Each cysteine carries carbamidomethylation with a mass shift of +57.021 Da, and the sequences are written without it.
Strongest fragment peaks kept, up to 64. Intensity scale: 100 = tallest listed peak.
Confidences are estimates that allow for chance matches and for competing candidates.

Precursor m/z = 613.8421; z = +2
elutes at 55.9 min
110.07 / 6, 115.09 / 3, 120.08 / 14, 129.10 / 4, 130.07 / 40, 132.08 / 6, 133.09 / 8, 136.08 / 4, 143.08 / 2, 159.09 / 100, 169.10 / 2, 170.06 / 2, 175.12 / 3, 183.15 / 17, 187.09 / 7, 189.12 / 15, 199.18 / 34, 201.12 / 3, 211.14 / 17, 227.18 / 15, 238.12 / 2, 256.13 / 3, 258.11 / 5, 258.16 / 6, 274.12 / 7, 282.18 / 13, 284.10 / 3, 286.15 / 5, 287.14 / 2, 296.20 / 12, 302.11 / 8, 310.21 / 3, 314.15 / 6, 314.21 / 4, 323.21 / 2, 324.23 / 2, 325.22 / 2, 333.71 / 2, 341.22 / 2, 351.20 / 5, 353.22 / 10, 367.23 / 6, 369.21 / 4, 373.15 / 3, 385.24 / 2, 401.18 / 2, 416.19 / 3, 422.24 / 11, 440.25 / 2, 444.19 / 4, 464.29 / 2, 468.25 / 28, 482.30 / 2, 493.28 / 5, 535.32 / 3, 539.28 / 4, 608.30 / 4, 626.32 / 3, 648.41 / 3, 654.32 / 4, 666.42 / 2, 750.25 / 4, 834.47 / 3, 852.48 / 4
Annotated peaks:
  159.09 imm(W)
  199.18 a2
  468.25 int PIAAD
  183.15 int PI-CO
  211.14 int PI
  189.12 y2
  227.18 b2
  282.18 int API
  296.20 b3-H2O
  353.22 int APIA
  302.11 int DW
  274.12 int DW-CO
  367.23 b4-H2O
  258.16 int WV-CO
  286.15 int WV
  258.11 int AAD
  654.32 int PIAADW
  314.21 b3
  852.48 b9
  369.21 int LSAP
  444.19 int AADW
  201.12 int LS
  373.15 int ADW
  648.41 b7-H2O
  834.47 b9-H2O
  256.13 int SAP
  115.09 int AA-CO
  385.24 b4
  464.29 b5-H2O
  482.30 b5
  666.42 b7
  143.08 int AA
  169.10 int AP
  401.18 int DWV
  238.12 int SAP-H2O
Hits:
- LLSAPIAADWVA, almost certain
Calculated monoisotopic mass: 1225.6707 Da
Precursor error: -0.8 ppm
Explained intensity: 68%
Bond coverage: 7 of 11
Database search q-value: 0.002
Specificity: one end was not made by the enzyme
Residues the ladder does not order: I6-A7, A8-D9, V11-A12

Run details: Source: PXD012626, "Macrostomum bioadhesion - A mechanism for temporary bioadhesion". The sample derives from Macrostomum lignano. Sample conditions: strain: DV1. Enzymatic digestion was performed using trypsin. Mass spectrometer: Q Exactive. Fragmentation method: HCD.